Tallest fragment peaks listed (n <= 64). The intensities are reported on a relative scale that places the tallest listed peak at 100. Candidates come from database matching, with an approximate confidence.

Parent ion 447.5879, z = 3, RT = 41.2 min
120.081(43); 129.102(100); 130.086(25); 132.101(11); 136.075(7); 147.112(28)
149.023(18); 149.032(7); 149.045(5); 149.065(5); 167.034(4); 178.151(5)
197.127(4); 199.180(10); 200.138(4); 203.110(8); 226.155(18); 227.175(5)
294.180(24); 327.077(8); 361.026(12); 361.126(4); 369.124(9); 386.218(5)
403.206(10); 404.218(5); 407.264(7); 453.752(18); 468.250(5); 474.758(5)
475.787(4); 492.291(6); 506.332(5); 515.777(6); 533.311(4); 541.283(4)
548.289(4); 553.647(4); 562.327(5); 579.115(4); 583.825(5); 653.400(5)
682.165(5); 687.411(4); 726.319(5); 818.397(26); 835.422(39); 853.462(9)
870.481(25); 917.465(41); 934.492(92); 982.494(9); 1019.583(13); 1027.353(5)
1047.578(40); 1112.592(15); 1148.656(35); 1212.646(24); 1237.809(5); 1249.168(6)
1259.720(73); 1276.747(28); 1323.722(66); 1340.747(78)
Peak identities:
120.081	immonium F
129.102	y1-H2O
130.086	y1-NH3
147.112	y1
294.180	y2
407.264	y3
506.332	y4
515.777	b9-NH3²⁺
533.311	y9²⁺
653.400	y5
818.397	b7-NH3
835.422	b7
917.465	b8-NH3
934.492	b8
1019.583	a9
1047.578	b9
1148.656	y10-CH4SO
1212.646	y10
1340.747	parent
Candidates: {"KM[+15.9949]RGQAFVIFK": 0.99}
Formula: C62H101N17O14S | Theoretical neutral mass: 1339.7435 Da | Explained intensity: 57% | Bond coverage: 7 of 10 | Measured neutral mass: 1339.742 Da

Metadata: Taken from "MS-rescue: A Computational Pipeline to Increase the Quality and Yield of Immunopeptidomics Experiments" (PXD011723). The material is from Homo sapiens. The peptides went into the measurement without being digested by a protease. Data acquired on Orbitrap Fusion Lumos.